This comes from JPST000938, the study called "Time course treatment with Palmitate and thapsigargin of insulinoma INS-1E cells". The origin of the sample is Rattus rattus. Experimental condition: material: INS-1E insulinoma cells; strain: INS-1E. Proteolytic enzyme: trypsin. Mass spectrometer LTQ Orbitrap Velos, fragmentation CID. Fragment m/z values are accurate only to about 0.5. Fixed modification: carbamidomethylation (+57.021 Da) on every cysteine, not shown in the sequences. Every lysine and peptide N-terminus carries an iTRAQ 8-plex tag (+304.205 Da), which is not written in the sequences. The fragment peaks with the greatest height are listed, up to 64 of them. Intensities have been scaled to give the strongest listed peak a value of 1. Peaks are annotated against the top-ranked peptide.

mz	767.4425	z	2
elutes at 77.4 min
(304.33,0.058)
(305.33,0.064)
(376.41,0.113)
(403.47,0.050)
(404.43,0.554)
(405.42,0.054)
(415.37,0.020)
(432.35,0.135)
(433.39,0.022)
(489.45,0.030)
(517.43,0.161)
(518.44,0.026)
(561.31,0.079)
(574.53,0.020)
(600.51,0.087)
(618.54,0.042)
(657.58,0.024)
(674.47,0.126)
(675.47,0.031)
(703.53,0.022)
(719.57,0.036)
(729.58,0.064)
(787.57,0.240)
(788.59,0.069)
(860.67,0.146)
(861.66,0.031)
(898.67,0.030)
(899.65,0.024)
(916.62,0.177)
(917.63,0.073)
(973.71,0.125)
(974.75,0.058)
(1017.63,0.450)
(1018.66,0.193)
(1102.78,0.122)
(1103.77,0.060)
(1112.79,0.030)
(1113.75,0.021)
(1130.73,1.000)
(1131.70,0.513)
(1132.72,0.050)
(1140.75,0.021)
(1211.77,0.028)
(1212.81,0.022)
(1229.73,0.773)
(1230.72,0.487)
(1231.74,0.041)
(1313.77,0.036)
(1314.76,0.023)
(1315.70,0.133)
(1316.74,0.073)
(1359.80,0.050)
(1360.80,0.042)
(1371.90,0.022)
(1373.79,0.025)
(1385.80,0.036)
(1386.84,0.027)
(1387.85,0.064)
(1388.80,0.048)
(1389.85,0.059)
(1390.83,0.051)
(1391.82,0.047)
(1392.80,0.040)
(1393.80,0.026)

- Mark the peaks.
  - y2 +ER, 304.33
- y3 +Q, 432.35
- y4 +E, 561.31
- y5 +L, 674.47
- y6 +L, 787.57
- y7 +E, 916.62
- y8 +T, 1017.63
- y9 +L, 1130.73
- b1 +V, 404.43
- b2 +L, 517.43
- b3 +T, 618.54
- b5 +EL, 860.67
- b6 +L, 973.71
- b7 +E, 1102.78
- b9 +QE, 1359.80
- y3-17, 415.37
- y7-18, 898.67
- y9-18, 1112.79
- b3-18, 600.51
- b4-18, 729.58
- a1, 376.41
- a2, 489.45
- a4, 719.57
- b1 M+1, 405.42
- y3 M+1, 433.39
- b2 M+1, 518.44
- y5 M+1, 675.47
- y6 M+1, 788.59
- b5 M+1, 861.66
- y7 M+1, 917.63
- b6 M+1, 974.75
- y8 M+1, 1018.66
- b7 M+1, 1103.77
- y9 M+1, 1131.70
- b9 M+1, 1360.80

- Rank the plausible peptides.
  VLTELLEQER
Match confidence: 99%

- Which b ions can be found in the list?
  b1, b2, b3, b5, b6, b7 and b9.